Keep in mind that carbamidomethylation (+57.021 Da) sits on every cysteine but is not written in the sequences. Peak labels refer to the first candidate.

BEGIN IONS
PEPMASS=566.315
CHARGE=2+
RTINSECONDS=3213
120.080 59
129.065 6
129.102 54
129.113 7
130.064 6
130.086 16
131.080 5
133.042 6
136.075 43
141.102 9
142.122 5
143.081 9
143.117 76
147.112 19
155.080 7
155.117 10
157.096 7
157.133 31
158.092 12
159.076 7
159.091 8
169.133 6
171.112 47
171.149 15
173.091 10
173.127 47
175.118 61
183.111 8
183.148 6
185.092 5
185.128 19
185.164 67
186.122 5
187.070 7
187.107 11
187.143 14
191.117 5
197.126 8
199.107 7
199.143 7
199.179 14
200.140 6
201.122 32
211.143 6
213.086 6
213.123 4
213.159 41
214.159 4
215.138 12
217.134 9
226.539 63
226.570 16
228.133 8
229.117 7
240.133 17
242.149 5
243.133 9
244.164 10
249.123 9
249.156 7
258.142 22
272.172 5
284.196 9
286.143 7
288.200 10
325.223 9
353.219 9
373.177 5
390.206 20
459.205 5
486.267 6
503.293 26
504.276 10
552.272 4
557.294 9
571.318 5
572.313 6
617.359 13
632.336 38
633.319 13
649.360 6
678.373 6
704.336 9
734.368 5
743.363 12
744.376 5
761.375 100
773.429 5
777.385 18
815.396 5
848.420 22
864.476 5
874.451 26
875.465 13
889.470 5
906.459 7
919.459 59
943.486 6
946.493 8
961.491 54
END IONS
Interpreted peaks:
mz,ion
175.118,y1
288.200,y2
504.276,y4
617.359,y5
777.385,y6
848.420,y7
919.459,y8
213.159,b2
284.196,b3
158.092,y1-NH3
486.267,y4-H2O
185.164,a2
129.113,Imm-R
133.042,Imm-C(cam)
Call: VLAACLESIR (0.99)
Modifications: only the fixed ones
Molecular formula: C48H86N14O15S
Calculated mass: 1130.6118 Da
Intensity explained: 21%
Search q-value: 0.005
Observed mass: 1130.615 Da

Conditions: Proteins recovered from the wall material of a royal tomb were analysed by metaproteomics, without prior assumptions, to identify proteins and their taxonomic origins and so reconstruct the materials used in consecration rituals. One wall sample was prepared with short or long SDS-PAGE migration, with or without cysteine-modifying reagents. Sample details: material: tomb wall material. Enzyme used for proteolysis: trypsin. MS used: Orbitrap Exploris 480.